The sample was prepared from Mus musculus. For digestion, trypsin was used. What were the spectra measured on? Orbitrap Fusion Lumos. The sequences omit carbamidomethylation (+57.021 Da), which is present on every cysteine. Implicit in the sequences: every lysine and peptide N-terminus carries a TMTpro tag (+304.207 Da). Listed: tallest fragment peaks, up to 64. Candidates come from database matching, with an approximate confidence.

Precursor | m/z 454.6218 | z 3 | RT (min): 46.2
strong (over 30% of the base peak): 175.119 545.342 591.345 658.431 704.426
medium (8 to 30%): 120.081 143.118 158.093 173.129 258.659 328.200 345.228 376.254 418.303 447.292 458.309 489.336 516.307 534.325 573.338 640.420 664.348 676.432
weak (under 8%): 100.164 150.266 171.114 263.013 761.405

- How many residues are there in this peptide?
  The peptide is 11 residues long.

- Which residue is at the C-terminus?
  It is arginine (R).

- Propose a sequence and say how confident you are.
  1. AASGLLSIGLR - confident, 99%

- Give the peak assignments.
  GL-CO internal = 143.12 | y_1-NH3 = 158.09 | GL internal = 171.11 | y_1 = 175.12 | y_3-NH3 = 328.20 | y_3 = 345.23 | b_1 = 376.25 | b_2 = 447.29 | y_4 = 458.31 | b_3-H2O = 516.31 | b_3 = 534.33 | y_5 = 545.34 | b_4-H2O = 573.34 | b_4 = 591.35 | y_6-H2O = 640.42 | y_6 = 658.43 | a_5 = 676.43 | b_5 = 704.43